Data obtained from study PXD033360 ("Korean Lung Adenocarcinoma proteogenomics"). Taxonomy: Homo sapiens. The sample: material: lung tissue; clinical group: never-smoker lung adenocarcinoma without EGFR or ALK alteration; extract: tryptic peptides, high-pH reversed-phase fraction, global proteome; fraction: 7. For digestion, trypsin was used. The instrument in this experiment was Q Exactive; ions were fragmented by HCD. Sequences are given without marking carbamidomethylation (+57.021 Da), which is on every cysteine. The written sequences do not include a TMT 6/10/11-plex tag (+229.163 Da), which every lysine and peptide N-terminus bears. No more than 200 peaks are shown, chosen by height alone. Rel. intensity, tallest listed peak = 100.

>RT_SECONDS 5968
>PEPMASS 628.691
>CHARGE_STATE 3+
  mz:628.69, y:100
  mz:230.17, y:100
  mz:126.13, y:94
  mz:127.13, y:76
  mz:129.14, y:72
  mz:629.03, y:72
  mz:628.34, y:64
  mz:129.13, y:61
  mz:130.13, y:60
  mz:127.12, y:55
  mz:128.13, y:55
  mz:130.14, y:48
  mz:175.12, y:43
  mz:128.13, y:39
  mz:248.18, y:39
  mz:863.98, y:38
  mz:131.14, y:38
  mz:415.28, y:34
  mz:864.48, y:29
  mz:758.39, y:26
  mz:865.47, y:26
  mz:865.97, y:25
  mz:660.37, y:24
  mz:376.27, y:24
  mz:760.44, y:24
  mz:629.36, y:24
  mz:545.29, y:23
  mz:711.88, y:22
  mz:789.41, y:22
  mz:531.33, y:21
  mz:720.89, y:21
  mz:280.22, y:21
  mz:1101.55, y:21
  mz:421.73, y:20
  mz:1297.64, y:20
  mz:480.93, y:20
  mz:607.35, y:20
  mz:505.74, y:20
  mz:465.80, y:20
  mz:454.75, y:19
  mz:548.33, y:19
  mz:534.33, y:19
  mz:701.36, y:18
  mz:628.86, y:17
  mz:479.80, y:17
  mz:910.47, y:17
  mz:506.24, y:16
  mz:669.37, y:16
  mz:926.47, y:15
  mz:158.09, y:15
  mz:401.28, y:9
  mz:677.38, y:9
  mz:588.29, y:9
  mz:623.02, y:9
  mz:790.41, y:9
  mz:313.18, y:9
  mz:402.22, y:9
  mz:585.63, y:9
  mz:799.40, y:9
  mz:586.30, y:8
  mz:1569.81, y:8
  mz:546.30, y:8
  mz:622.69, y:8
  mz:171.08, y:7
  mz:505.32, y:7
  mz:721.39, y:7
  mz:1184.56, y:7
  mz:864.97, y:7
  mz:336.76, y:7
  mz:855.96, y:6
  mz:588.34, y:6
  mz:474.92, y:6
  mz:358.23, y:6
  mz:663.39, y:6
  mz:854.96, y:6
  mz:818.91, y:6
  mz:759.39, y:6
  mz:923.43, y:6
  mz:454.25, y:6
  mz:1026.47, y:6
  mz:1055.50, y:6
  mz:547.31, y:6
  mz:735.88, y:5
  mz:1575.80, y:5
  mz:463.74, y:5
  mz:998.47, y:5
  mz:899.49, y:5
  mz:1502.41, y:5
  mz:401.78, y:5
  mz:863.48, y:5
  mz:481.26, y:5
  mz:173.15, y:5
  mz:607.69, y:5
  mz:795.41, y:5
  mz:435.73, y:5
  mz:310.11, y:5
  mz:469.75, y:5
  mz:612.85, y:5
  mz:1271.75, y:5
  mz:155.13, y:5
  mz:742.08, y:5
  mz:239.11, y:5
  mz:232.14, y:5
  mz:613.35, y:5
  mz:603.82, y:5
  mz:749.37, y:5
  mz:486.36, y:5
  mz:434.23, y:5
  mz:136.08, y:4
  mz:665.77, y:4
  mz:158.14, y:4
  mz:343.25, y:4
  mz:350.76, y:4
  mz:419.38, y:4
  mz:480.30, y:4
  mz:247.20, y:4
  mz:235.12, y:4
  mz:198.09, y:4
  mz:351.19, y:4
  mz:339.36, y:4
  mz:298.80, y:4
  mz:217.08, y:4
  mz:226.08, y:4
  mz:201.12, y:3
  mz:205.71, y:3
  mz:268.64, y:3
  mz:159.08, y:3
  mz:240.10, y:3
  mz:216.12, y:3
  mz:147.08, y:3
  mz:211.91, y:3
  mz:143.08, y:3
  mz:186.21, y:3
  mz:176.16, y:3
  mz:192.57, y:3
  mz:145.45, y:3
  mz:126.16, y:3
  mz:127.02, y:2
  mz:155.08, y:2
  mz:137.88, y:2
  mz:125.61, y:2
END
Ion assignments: 126.13 tag reporter, 127.12 tag reporter, 127.13 tag reporter, 128.13 tag reporter, 128.13 tag reporter, 129.13 tag reporter, 129.14 tag reporter, 130.13 tag reporter, 130.14 tag reporter, 131.14 tag reporter, 158.09 y1-17, 175.12 y1, 230.17 intact tag, 232.14 y2, 350.76 b2^2+, 415.28 b3^2+, 463.74 y8^2+, 479.80 b4^2+, 480.30 b4^2+ 13C, 531.33 y5, 548.33 b5^2+, 612.85 b6^2+, 613.35 b6^2+ 13C, 622.69 p-18^3+, 623.02 p-18^3+ 13C, 628.69 p^3+, 629.03 p^3+ 13C, 629.36 p^3+ 13C2, 660.37 y6, 677.38 b7^2+, 711.88 b8-18^2+, 720.89 b8^2+, 721.39 b8^2+ 13C, 789.41 y7, 790.41 y7 13C, 926.47 y8, 1055.50 y9, 1184.56 y10, 1297.64 y11
Ranking:
1) KLEEHEESLVGR (0.99)
PTMs: only the fixed ones | Molecular formula: C76[13C]8H140N20[15N]2O26 | Calculated monoisotopic mass: 1883.0518 Da | Matched intensity: 56% | Cleavages seen: 10 of 11 | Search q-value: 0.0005 | Species: Homo sapiens | Neutral mass: 1883.051 Da